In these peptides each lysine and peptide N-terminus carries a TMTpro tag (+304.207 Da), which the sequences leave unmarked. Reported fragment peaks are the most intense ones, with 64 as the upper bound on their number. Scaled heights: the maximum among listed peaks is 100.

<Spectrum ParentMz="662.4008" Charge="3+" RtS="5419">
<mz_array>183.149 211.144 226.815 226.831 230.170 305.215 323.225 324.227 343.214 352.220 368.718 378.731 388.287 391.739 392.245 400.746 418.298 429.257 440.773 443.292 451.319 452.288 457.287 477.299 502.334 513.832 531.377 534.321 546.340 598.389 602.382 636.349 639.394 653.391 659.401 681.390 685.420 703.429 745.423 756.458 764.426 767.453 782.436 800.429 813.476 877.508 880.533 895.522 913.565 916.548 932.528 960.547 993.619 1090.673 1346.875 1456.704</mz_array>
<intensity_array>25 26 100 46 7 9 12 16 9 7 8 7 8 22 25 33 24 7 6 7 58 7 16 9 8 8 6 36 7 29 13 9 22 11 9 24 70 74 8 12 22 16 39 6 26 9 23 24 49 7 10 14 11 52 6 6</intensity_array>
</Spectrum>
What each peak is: cleaved tag at 305.215; internal LPL at 324.227; y7(2+) at 440.773; internal PLLQ at 452.288; b2 at 477.299; y4 at 502.334; b3 at 534.321; y10(2+) at 602.382; y5 at 639.394; a4 at 653.391; b4 at 681.390; b5-H2O at 764.426; y6 at 767.453; b5 at 782.436; b6-H2O at 877.508; y7 at 880.533; b6 at 895.522; y8 at 993.619; y9 at 1090.673
Rank 1: TAGFTLPLLQHLITR [0.99]
PTMs: only the fixed ones
Calculated mass: 1984.1794 Da
Precursor error: +0.6 ppm
Share of listed intensity explained: 31%
Measured neutral mass: 1984.181 Da
Probably co-isolated: SPLTPIIFGASFK (3+, m/z 662.74): y1 at 451.319; y2 at 598.389; y3 at 685.420; b4 at 703.429; y4 at 756.458; y5 at 813.476; b6 at 913.565; y6 at 960.547

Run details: The proteins had been digested by trypsin. The mass spectrometer was Orbitrap Fusion Lumos.